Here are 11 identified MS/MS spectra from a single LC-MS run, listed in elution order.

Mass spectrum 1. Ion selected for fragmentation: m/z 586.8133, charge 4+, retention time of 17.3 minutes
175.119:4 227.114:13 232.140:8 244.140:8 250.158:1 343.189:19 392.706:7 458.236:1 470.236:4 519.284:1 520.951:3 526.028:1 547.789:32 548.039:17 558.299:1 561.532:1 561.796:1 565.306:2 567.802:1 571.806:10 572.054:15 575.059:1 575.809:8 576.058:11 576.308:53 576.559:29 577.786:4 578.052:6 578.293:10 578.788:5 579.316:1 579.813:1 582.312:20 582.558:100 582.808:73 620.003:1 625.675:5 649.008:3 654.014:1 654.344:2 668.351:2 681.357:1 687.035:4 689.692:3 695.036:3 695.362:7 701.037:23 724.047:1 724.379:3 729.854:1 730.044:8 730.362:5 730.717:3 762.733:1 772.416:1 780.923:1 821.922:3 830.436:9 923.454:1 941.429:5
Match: SRPETGRPRPK[GG]GPEGERPAR (90%)
Formula: C96H162N38O31; Bonds covered: 8 of 19; Order not fixed by the main ion series: S1-R2, P3-E4, T5-R7, P8-R9, K11-E14, G15-E16, R17-A19
Peak identities: 175.119 is y1 | 227.114 is b2-NH3 | 244.140 is b2 | 250.158 is y4 2+ | 343.189 is y6 2+ | 392.706 is b7 2+ | 470.236 is b4 | 519.284 is b9 2+ | 520.951 is y13 3+ | 526.028 is y18 4+ | 567.802 is b10 2+ | 582.312 is precursor-H2O 4+ | 582.558 is precursor-NH3 4+ | 582.808 is precursor-NH3 4+ iso1 | 625.675 is y16 3+ | 654.344 is y11 2+ | 668.351 is y6-NH3 | 701.037 is y18 3+ | 724.047 is b19 3+ | 724.379 is b19 3+ iso1 | 772.416 is y13-NH3 2+ | 780.923 is y13 2+ | 821.922 is b14-NH3 2+ | 830.436 is b14 2+

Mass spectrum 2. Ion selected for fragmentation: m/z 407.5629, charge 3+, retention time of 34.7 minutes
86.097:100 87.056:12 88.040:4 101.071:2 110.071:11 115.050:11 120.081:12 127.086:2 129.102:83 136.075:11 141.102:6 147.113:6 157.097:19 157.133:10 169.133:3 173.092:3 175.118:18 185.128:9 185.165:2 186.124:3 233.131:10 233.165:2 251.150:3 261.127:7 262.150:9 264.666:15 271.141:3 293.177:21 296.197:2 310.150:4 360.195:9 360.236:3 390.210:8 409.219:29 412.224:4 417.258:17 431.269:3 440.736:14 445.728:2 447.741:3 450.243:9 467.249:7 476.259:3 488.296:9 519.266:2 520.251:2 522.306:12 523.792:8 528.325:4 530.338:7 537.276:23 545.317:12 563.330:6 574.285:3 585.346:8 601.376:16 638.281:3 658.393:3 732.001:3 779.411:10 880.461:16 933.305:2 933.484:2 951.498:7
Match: GVIATK[GG]QFSR (99%)
Formula: C53H89N17O16; Bonds covered: 8 of 9; Organism: Mus musculus; Order not fixed by the main ion series: G1-V2
Peak identities: 86.097 is imm(L/I) | 101.071 is imm(Q) | 120.081 is imm(F) | 129.102 is a2 | 157.097 is b2 | 157.133 is int. IA-CO | 173.092 is int. AT | 175.118 is y1 | 185.128 is int. IA | 262.150 is y2 | 390.210 is y5 2+ | 409.219 is y3 | 440.736 is y6 2+ | 467.249 is y7-H2O 2+ | 519.266 is y4-H2O | 520.251 is y4-NH3 | 537.276 is y4 | 779.411 is y5 | 880.461 is y6 | 933.484 is y7-H2O | 951.498 is y7

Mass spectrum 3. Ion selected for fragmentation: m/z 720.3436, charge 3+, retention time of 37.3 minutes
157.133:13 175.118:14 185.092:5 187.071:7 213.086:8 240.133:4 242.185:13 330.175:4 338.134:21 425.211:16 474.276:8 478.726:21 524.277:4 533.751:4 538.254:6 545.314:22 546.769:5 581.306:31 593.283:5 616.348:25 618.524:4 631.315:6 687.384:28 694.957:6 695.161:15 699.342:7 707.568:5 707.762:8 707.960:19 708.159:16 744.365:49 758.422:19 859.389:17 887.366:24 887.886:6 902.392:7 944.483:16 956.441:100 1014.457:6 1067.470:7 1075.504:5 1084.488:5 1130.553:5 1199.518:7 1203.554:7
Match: IKEEMSK[GG]DQPDYGVYSR (95%)
Formula: C92H143N25O33S; Bonds covered: 11 of 16; Organism: Mus musculus; Order not fixed by the main ion series: I1-K2, E3-M5, S6-K7, Y15-S16
Peak identities: 175.118 is y1 | 185.092 is int. PD-CO | 213.086 is int. PD | 242.185 is b2 | 330.175 is int. SK[GG] | 425.211 is y3 | 478.726 is y8 2+ | 524.277 is y4 | 533.751 is y9-H2O 2+ | 538.254 is b8 2+ | 581.306 is y5 | 593.283 is b9-H2O 2+ | 631.315 is b5 | 744.365 is y6 | 859.389 is y7 | 956.441 is y8 | 1014.457 is y16-H2O 2+ | 1067.470 is y9-NH3 | 1075.504 is b8 | 1084.488 is y9 | 1199.518 is y10 | 1203.554 is b9

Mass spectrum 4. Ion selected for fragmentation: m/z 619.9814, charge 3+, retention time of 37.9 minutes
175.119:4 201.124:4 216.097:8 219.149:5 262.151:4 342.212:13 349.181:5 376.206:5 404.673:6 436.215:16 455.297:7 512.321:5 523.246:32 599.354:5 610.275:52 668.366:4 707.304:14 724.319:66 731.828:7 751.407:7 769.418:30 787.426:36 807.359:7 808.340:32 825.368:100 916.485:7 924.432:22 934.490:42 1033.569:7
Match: K[GG]VLGSSTFVTNSSSSSR (99%)
Formula: C76H128N24O30; Bonds covered: 14 of 16; Organism: Mus musculus; Order not fixed by the main ion series: K1-V2, S6-T7
Peak identities: 175.119 is y1 | 201.124 is int. VT | 216.097 is int. TN | 219.149 is b3-H2O 2+ | 262.151 is y2 | 342.212 is b2 | 349.181 is y3 | 404.673 is y8-NH3 2+ | 436.215 is y4 | 455.297 is b3 | 512.321 is b4 | 523.246 is y5 | 599.354 is b5 | 610.275 is y6 | 668.366 is b6-H2O | 707.304 is y7-NH3 | 724.319 is y7 | 769.418 is b7-H2O | 787.426 is b7 | 807.359 is y8-H2O | 808.340 is y8-NH3 | 825.368 is y8 | 916.485 is b8-H2O | 924.432 is y9 | 934.490 is b8 | 1033.569 is b9

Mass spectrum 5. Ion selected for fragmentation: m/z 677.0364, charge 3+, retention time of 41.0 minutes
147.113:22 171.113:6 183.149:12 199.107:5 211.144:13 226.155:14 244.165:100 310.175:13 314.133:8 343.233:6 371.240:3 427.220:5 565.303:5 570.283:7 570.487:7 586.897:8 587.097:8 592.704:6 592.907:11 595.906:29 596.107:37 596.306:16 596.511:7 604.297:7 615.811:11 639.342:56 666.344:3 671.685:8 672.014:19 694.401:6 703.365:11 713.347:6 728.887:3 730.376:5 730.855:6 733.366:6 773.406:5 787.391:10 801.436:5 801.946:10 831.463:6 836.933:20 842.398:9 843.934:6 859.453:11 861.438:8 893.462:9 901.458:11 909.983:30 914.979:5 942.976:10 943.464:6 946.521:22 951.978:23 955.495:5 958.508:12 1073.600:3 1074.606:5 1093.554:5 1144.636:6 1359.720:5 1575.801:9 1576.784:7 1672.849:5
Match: LPTDSQAK[GG]KPETYLVPK (90%); or LPTDSQAKK[GG]PETYLVPK (10%)
These differ only in where the modification sits.
Formula: C91H149N23O29; Bonds covered: 12 of 16; Organism: Mus musculus; Order not fixed by the main ion series: S5-Q6, P10-Y13
Peak identities (best match): 147.113 is y1 | 171.113 is int. PT-CO | 183.149 is a2 | 199.107 is int. PT | 211.144 is b2 | 226.155 is y2-H2O | 244.165 is y2 | 314.133 is int. PTD | 343.233 is y3 | 371.240 is int. K[GG]K | 427.220 is b4 | 604.297 is int. PETYL | 639.342 is y16 3+ | 694.401 is y11 2+ | 703.365 is int. PETYLV | 713.347 is b7 | 787.391 is b13 2+ | 801.946 is y13 2+ | 831.463 is y7-H2O | 843.934 is b14 2+ | 859.453 is y14 2+ | 893.462 is b15 2+ | 901.458 is y15-NH3 2+ | 909.983 is y15 2+ | 946.521 is y8 | 955.495 is b8 | 958.508 is y16 2+ | 1074.606 is y9

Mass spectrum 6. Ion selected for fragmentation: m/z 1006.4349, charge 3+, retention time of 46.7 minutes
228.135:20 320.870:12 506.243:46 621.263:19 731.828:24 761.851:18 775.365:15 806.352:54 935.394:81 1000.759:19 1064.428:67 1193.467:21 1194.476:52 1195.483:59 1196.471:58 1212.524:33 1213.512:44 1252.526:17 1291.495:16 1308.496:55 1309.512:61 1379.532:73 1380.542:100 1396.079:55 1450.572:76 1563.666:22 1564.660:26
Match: QVDGDNSHVEMK[GG]LAADEEENADNNMK (90%)
Formula: C119H189N37O51S2; Bonds covered: 11 of 25; Organism: Mus musculus; Order not fixed by the main ion series: Q1-V2, D3-K12, N20-A21, N23-K26
Peak identities: 228.135 is b2 | 506.243 is y4 | 621.263 is y5 | 775.365 is b13-H2O 2+ | 806.352 is y7 | 935.394 is y8 | 1000.759 is precursor-NH3 3+ | 1064.428 is y9 | 1193.467 is y10 | 1194.476 is b11-H2O | 1195.483 is b11-NH3 | 1291.495 is y11-NH3 | 1308.496 is y11 | 1379.532 is y12 | 1380.542 is y12 iso1 | 1450.572 is y13 | 1563.666 is y14 | 1564.660 is y14 iso1

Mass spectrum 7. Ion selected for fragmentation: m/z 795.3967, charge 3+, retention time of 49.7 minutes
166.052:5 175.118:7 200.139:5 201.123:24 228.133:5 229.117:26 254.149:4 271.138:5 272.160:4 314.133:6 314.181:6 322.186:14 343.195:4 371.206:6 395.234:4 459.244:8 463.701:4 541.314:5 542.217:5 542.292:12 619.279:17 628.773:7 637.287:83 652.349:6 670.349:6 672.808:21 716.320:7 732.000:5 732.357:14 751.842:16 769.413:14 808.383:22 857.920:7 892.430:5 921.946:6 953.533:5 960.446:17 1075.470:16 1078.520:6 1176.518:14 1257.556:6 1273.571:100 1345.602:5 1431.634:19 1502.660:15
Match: VEAK[GG]QVLASAPTDNNLC[Carbamidomethyl]HFR (99%)
Formula: C101H162N32O33S; Bonds covered: 16 of 19; Organism: Mus musculus; Order not fixed by the main ion series: V1-E2, A3-K4
Peak identities: 175.118 is y1 | 200.139 is int. QV-CO | 201.123 is a2 | 228.133 is int. QV | 229.117 is b2 | 272.160 is a3 | 314.133 is int. PTD | 314.181 is int. AK[GG] | 322.186 is y2 | 343.195 is int. LASA | 459.244 is y3 | 542.217 is int. PTDNN | 542.292 is b4 | 619.279 is y4 | 628.773 is y10-NH3 2+ | 637.287 is y10 2+ | 670.349 is b5 | 672.808 is y11 2+ | 716.320 is y12 2+ | 732.357 is y5 | 751.842 is y13 2+ | 769.413 is b6 | 808.383 is y14 2+ | 857.920 is y15 2+ | 921.946 is y16 2+ | 953.533 is b8 | 960.446 is y7 | 1075.470 is y8 | 1078.520 is y18 2+ | 1176.518 is y9 | 1273.571 is y10 | 1431.634 is y12 | 1502.660 is y13

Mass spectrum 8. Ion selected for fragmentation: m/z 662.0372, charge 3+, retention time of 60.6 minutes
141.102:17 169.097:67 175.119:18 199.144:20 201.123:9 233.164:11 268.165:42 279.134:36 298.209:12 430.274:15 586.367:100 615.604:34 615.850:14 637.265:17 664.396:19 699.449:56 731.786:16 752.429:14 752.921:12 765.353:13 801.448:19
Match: PAVLGFEGSANK[GG]IGVGVVR (90%)
Formula: C88H146N26O26; Bonds covered: 6 of 18; Organism: Mus musculus; Order not fixed by the main ion series: P1-A2, L4-K12, G14-V15, G16-V18
Peak identities: 141.102 is a2 | 169.097 is b2 | 175.119 is y1 | 199.144 is int. VV | 268.165 is b3 | 430.274 is y4 | 586.367 is y6 | 699.449 is y7

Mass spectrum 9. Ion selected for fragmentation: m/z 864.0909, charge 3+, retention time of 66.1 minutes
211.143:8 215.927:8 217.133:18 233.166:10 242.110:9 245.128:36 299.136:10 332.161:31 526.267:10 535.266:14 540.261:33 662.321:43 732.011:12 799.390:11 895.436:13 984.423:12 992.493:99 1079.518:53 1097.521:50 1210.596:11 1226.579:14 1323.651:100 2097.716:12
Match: GLPSGGPGK[GG]DSSLPFSPC[Carbamidomethyl]QAFLEK (90%)
Formula: C114H176N30O37S; Bonds covered: 6 of 23; Order not fixed by the main ion series: G1-L2, P3-L13, C18-K24
Peak identities: 211.143 is int. LP | 217.133 is int. PF-CO | 245.128 is int. PF | 299.136 is int. PSGG | 332.161 is int. PFS | 540.261 is y9 2+ | 662.321 is y11 2+ | 895.436 is y7 | 992.493 is y8 | 1079.518 is y9 | 1210.596 is y22 2+ | 1226.579 is y10 | 1323.651 is y11

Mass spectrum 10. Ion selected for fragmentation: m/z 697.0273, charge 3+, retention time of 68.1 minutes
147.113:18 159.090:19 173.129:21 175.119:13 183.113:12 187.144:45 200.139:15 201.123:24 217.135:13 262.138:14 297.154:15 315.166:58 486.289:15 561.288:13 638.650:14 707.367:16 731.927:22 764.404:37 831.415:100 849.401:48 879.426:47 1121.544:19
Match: LSNLPGWSLK[GG]DGNAFLDK (99%)
Formula: C94H145N25O29; Bonds covered: 9 of 17; Organism: Mus musculus; Order not fixed by the main ion series: L1-S2, P5-L9, N13-L16
Peak identities: 147.113 is y1 | 159.090 is imm(W) | 173.129 is a2 | 183.113 is b2-H2O | 201.123 is b2 | 262.138 is y2 | 297.154 is b3-H2O | 315.166 is b3 | 561.288 is y9 2+ | 707.367 is y6 | 764.404 is y7 | 831.415 is y14 2+ | 849.401 is b15-NH3 2+ | 879.426 is y8 | 1121.544 is y9

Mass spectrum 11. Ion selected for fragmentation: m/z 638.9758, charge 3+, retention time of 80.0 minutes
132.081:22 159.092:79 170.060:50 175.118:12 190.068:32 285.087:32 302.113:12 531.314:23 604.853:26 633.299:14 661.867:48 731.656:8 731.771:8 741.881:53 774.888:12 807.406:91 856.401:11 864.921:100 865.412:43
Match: WDMC[Carbamidomethyl]NFLVNLQYRR (99%)
Formula: C85H127N25O22S2; Bonds covered: 7 of 13; Organism: Mus musculus; Order not fixed by the main ion series: L7-R13
Peak identities: 159.092 is imm(W) | 175.118 is y1 | 302.113 is b2 | 531.314 is y8 2+ | 604.853 is y9 2+ | 633.299 is precursor-NH3 3+ | 661.867 is y10 2+ | 741.881 is y11 2+ | 807.406 is y12 2+ | 856.401 is y13-NH3 2+ | 864.921 is y13 2+

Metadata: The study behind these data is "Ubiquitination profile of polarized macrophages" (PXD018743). The sample derives from Mus musculus. Recorded for this sample: material: macrophages; treatment: vehicle (PBS); extract: K-ε-GG ubiquitin remnant peptide enrichment. The enzyme used for digestion was trypsin. These are HCD spectra acquired on Q Exactive.